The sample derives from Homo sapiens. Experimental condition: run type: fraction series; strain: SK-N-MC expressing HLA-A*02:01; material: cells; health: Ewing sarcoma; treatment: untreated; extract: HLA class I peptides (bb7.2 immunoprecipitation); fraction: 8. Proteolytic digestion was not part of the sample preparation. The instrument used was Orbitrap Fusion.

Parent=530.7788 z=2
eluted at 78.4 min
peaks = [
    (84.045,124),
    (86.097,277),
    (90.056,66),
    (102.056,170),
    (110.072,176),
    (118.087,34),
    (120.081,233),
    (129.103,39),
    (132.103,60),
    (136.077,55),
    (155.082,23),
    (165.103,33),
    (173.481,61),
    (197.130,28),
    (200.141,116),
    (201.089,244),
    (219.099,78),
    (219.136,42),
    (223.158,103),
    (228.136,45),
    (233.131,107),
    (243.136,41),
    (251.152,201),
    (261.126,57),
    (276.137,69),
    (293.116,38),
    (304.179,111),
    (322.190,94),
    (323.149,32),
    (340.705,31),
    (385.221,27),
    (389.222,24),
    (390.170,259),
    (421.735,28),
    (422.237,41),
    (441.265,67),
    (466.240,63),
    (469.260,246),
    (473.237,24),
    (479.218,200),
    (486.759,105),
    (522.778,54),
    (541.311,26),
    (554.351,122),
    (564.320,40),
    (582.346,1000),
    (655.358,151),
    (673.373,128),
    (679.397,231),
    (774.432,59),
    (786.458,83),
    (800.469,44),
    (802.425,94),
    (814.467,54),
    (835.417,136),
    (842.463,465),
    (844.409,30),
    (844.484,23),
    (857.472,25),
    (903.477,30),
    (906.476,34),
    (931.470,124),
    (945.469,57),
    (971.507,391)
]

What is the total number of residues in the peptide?
9 residues long.

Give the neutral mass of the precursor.
1059.543 Da, i.e. (m/z − 1.00728) × 2.

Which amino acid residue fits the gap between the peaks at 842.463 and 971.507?
They sit 129.044 apart, and that matches glutamate (E) (residue mass 129.043).

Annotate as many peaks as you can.
- 84.045: imm(E-H2O)
- 86.097: imm(L/I)
- 90.056: y1
- 102.056: imm(E)
- 110.072: imm(H)
- 120.081: imm(F)
- 136.077: imm(Y)
- 201.089: y2-H2O
- 219.099: y2
- 223.158: a2
- 233.131: internal PY-CO
- 251.152: b2
- 261.126: internal PY
- 293.116: internal YE
- 304.179: b3-H2O
- 322.190: b3
- 390.170: internal PYE
- 421.735: b7++
- 441.265: a4
- 469.260: b4
- 479.218: y4
- 554.351: a5
- 582.346: b5
- 679.397: b6
- 814.467: a7
- 842.463: b7
- 971.507: b8

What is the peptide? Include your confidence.
HLAFLPYEA
ID confidence: 99%
Could also be: none found
Another precursor seems to contribute: FQIPKGWSV [z=2] - y1 118.087, b2 276.137, b3 389.222, y6 673.373, y7 786.458, b7 857.472